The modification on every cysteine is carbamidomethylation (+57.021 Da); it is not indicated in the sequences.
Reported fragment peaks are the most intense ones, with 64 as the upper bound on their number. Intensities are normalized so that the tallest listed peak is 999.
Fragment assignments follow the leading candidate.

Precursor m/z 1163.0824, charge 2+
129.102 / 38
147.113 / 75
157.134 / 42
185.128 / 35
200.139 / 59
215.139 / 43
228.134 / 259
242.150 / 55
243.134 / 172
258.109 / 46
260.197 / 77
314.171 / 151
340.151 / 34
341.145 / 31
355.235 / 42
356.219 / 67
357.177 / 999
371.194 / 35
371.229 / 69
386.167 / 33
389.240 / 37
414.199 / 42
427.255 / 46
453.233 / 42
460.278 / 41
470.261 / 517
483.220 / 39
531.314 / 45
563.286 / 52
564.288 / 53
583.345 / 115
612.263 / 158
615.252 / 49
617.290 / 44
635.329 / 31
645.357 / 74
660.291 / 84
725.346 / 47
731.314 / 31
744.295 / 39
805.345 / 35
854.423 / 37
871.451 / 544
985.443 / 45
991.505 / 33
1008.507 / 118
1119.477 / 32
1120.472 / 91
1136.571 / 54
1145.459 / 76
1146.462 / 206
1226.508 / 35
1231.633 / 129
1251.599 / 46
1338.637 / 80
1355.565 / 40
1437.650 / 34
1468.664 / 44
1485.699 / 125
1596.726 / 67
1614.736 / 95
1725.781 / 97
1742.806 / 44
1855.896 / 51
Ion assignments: y1-H2O 129.10 | y1 147.11 | a2 200.14 | IE-CO internal 215.14 | b2 228.13 | LQ internal 242.15 | IE internal 243.13 | QE internal 258.11 | y2 260.20 | AEI internal 314.17 | PEN internal 341.15 | LLQ internal 355.24 | IEL internal 356.22 | b3 357.18 | LQE internal 371.19 | y3-H2O 371.23 | ENAA internal 386.17 | y3 389.24 | y4 460.28 | b4 470.26 | PENAA internal 483.22 | y5 531.31 | b5 583.35 | PENAAE internal 612.26 | y6 645.36 | y8-NH3 854.42 | y8 871.45 | y9 1008.51 | y10 1136.57 | y11 1251.60 | y12 1338.64 | y13-NH3 1468.66 | y13 1485.70 | y14-H2O 1596.73 | y14 1614.74 | y15-NH3 1725.78 | y15 1742.81 | y16 1855.90
Best candidate: (carb)-AIELLQEFSDQHPENAAEIK (probable, 90%)
Modified residues: carbamylation on the N-terminus
Molecular formula: C101H157N27O36
Theoretical neutral mass: 2324.1285 Da
Error: +9.4 ppm
Bonds covered: 17 of 19
Protein match: Signal recognition particle subunit SRP72 (SRP72, O76094)
Protein positions: 357-376
Residues the ladder does not order: A1-I2, P13-E14

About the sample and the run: Species sampled: Homo sapiens. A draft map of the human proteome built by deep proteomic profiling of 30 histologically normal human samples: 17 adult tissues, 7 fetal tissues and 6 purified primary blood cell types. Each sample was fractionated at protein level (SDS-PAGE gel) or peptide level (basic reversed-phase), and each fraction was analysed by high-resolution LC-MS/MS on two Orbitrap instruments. Sample details: clinical group: histologically normal; time: adult; material: CD4+ T cells; extract: basic reversed-phase peptide fractionation; method: basic reversed-phase fractionation, LTQ Orbitrap Elite; fraction: 06. Digest: trypsin. Which fragmentation method? HCD.